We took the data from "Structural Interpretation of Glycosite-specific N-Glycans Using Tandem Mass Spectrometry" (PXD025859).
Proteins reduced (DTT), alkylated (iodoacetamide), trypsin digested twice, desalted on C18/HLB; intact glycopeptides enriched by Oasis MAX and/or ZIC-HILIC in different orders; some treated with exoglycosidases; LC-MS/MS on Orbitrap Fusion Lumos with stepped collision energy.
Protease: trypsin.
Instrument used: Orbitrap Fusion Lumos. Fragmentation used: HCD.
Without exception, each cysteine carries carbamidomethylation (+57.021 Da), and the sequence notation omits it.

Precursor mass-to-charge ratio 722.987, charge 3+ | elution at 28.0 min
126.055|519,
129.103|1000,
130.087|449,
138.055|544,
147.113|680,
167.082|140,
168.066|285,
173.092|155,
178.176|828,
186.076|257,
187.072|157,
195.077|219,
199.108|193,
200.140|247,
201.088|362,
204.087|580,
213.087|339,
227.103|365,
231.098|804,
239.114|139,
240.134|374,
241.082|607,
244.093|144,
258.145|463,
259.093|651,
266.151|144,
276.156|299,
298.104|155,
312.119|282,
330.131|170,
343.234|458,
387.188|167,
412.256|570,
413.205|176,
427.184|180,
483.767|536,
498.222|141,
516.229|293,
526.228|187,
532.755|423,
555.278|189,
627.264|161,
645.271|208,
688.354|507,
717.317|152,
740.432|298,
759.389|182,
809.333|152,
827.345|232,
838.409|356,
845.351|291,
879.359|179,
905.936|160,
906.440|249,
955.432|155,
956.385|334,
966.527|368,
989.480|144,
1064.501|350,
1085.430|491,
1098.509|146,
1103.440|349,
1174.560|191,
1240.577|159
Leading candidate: EEAEEKEEEPEAEKS[Phospho]PVK
Chance of being right: 90%
PTMs: phosphorylation on S15; Matched intensity: 62%; Bonds covered: 7 of 17; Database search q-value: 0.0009; Protein: Neurofilament medium polypeptide (Nefm, P08553); Residues: 488-505
Interpreted peaks:
- y1-H2O, 129.103
- y1-NH3, 130.087
- y1, 147.113
- internal-EA-CO, 173.092
- internal-EP-CO, 199.108
- internal-EA, 201.088
- internal-EP, 227.103
- a2, 231.098
- internal-EK-H2O, 240.134
- b2-H2O, 241.082
- internal-EK, 258.145
- b2, 259.093
- b3-H2O, 312.119
- b3, 330.131
- y3, 343.234
- internal-EEK, 387.188
- y4-H3PO4, 412.256
- internal-EPEA, 427.184
- y9-H3PO4 2+, 483.767
- internal-EEKE, 516.229
- y9 2+, 532.755
- internal-PEAEK, 555.278
- y7-H3PO4, 740.432
- b7-H2O, 827.345
- y7, 838.409
- b7, 845.351
- y16-H3PO4 2+, 905.936
- y16-H3PO4 2+ isotope, 906.440
- b8-H2O, 956.385
- y9-H3PO4, 966.527
- y9, 1064.501
- b9-H2O, 1085.430
- b9, 1103.440